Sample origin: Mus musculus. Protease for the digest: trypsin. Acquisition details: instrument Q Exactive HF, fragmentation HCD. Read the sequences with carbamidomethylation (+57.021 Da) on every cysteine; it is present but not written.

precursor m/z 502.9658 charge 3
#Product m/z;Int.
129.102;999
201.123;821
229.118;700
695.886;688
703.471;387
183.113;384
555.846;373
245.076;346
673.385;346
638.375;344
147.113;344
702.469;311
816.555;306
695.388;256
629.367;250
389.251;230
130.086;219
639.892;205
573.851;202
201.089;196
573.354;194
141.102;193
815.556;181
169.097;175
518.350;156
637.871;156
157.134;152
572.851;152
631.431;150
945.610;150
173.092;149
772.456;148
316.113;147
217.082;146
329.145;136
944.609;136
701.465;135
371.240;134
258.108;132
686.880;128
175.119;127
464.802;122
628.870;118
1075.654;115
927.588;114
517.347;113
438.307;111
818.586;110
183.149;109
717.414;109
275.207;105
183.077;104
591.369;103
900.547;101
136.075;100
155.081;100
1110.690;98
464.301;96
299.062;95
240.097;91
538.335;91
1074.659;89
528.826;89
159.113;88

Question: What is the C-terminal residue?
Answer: Lysine (K).

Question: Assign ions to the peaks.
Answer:
* 147.113 = y1 +K
* 275.207 = y2 +K
* 673.385 = y6
* 772.456 = y7 +V
* 900.547 = y8 +K
* 1110.690 = y10 +PL
* 555.846 = y10 2+
* 591.369 = y11 2+ +A
* 639.892 = y12 2+ +P
* 229.118 = b2 +VE
* 129.102 = y1-H2O
* 130.086 = y1-NH3
* 201.123 = a2
* 438.307 = int(PLKV)

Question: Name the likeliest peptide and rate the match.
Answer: VEPAPLKVPTAEKK
Confidence: 0.99

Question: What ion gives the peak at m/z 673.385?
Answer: Peak at m/z 673.385, assigned y6: the last 6 residues (PTAEKK), charge 1+.